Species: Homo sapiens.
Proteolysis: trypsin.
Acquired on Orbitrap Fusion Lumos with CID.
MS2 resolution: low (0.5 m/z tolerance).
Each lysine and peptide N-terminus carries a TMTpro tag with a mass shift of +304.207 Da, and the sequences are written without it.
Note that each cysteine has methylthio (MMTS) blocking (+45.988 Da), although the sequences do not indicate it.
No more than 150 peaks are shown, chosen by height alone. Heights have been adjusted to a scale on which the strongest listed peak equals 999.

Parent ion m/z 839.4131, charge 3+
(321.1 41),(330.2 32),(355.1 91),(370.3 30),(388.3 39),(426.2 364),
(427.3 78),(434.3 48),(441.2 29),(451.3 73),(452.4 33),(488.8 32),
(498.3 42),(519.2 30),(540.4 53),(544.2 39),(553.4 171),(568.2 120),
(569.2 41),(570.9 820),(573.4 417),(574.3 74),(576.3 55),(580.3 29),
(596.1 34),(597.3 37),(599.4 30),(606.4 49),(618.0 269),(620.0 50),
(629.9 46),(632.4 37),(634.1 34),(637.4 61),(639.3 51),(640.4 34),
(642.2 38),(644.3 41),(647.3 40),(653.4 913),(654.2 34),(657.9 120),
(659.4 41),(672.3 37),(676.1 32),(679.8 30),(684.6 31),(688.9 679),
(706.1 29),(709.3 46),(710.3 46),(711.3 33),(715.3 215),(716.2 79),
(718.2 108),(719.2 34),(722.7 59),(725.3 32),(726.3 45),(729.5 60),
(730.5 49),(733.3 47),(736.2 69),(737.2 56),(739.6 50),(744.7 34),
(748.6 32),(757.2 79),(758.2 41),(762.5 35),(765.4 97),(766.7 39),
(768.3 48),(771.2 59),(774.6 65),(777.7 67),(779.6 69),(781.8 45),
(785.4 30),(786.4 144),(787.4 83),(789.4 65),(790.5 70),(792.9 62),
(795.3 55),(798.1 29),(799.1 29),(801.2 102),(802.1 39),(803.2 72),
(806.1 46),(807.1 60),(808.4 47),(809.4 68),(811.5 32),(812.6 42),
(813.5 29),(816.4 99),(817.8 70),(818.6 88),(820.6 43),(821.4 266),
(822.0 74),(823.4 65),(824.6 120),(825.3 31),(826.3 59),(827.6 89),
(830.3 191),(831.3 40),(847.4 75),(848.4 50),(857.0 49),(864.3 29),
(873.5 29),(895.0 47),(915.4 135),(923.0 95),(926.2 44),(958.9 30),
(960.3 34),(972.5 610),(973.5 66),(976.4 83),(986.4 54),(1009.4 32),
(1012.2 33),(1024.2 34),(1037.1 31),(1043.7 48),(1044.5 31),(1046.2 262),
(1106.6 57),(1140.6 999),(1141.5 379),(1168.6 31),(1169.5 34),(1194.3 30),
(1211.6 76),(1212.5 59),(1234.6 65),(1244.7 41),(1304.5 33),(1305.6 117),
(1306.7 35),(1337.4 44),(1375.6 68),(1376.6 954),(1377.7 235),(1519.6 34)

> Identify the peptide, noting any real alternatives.
EAAAAEEEEAAPGAEGGVFPGPR (99%)

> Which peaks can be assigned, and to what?
y12 1140.6; b11 1376.6; b10^2 653.4; y12^2 570.9; b11^2 688.9; b18^2 972.5; y5 573.4; y12 M+1 1141.5; y4 426.2; b9^2 618.0; b19^2 1046.2; b11 M+1 1377.7; b8^2 553.4; y8 786.4; y9 915.4; b10 1305.6; b14^2 801.2; b17^2 923.0; b7 976.4; y8 M+1 787.4; y4 M+1 427.3; y13 1211.6; b6 847.4; y5 M+1 574.3; b9 1234.6; y13 M+1 1212.5; b3 576.3; y10 986.4; b6 M+1 848.4; b1 434.3; b4 647.3; y6 672.3; b10 M+1 1306.7

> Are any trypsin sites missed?
Zero.